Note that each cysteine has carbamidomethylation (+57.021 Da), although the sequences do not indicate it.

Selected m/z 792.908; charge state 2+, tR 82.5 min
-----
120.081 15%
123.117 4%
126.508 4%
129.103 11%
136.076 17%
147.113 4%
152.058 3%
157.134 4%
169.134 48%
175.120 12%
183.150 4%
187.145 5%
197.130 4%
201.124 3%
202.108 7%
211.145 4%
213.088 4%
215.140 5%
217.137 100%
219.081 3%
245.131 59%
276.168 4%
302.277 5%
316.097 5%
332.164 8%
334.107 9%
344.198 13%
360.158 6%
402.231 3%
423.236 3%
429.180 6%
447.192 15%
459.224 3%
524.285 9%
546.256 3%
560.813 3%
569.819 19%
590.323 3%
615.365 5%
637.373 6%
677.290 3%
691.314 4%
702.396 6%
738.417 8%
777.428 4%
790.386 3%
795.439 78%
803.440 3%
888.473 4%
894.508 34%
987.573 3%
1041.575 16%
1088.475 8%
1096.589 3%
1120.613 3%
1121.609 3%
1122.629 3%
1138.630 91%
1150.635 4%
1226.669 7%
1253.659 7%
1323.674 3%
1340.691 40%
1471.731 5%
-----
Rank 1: IMSDPFVGTLTFTR
Estimated confidence: 99%
Modified residues: none
Molecular formula: C72H113N17O21S
Calculated mass: 1583.8018 Da
Intensity explained: 78%
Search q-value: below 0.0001
Protein match: Elongation factor G, mitochondrial (PEFG, D8LFY4)
Residues whose order the peaks leave open: none
Peak identities:
-----
120.081 15% [immonium F]
123.117 4% [?]
126.508 4% [?]
129.103 11% [?]
136.076 17% [?]
147.113 4% [?]
152.058 3% [?]
157.134 4% [?]
169.134 48% [?]
175.120 12% [y1]
183.150 4% [?]
187.145 5% [internal TL-CO]
197.130 4% [internal TL-H2O]
201.124 3% [?]
202.108 7% [?]
211.145 4% [?]
213.088 4% [internal DP]
215.140 5% [internal TL]
217.137 100% [a2]
219.081 3% [internal MS]
245.131 59% [b2]
276.168 4% [y2]
302.277 5% [?]
316.097 5% [internal MSD-H2O]
332.164 8% [b3]
334.107 9% [internal MSD]
344.198 13% [internal PFV]
360.158 6% [internal DPF]
402.231 3% [?]
423.236 3% [y3]
429.180 6% [b4-H2O]
447.192 15% [b4]
459.224 3% [internal DPFV]
524.285 9% [y4]
546.256 3% [?]
560.813 3% [y10-H2O^2]
569.819 19% [y10^2]
590.323 3% [?]
615.365 5% [?]
637.373 6% [y5]
677.290 3% [?]
691.314 4% [b6]
702.396 6% [?]
738.417 8% [y6]
777.428 4% [y7-H2O]
790.386 3% [b7]
795.439 78% [y7]
803.440 3% [?]
888.473 4% [?]
894.508 34% [y8]
987.573 3% [?]
1041.575 16% [y9]
1088.475 8% [?]
1096.589 3% [?]
1120.613 3% [y10-H2O]
1121.609 3% [y10-NH3]
1122.629 3% [?]
1138.630 91% [y10]
1150.635 4% [?]
1226.669 7% [?]
1253.659 7% [y11]
1323.674 3% [y12-NH3]
1340.691 40% [y12]
1471.731 5% [y13]
-----

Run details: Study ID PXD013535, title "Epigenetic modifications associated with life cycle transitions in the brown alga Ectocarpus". This one is from Ectocarpus siliculosus. The digestion used trypsin. Acquisition: HCD on Q Exactive HF-X.